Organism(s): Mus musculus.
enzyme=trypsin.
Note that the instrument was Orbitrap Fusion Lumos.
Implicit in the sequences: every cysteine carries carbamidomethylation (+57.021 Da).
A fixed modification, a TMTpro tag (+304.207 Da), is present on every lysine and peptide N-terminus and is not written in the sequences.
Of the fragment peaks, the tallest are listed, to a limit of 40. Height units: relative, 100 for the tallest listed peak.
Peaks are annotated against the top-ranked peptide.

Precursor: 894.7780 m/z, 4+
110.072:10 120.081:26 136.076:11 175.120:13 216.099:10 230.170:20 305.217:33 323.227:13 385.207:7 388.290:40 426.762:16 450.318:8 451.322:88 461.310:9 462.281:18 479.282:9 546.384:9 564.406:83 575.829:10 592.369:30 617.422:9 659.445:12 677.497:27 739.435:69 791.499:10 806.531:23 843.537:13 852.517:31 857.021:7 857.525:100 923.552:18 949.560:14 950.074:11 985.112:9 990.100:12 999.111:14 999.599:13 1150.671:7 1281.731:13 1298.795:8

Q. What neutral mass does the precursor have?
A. That works out to 3575.083 Da: (m/z − 1.00728) × 4.

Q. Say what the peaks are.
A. 120.081 is imm(F), 216.099 is int. SQ, 305.217 is intact tag, 385.207 is int. PSSL, 451.322 is y1, 479.282 is b2, 564.406 is y2, 592.369 is b3, 677.497 is y3, 739.435 is b4, 806.531 is y4, 852.517 is b5, 857.525 is b11++, 923.552 is b6, 949.560 is b13++, 990.100 is b14-H2O++, 999.111 is b14++, 1281.731 is b10

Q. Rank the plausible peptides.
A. SSLFLASSALKPSVPSSLSSSQEILK (0.99)

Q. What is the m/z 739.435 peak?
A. At m/z 739.435 the ion is b4, which denotes the first 4 residues (SSLF), charge 1+.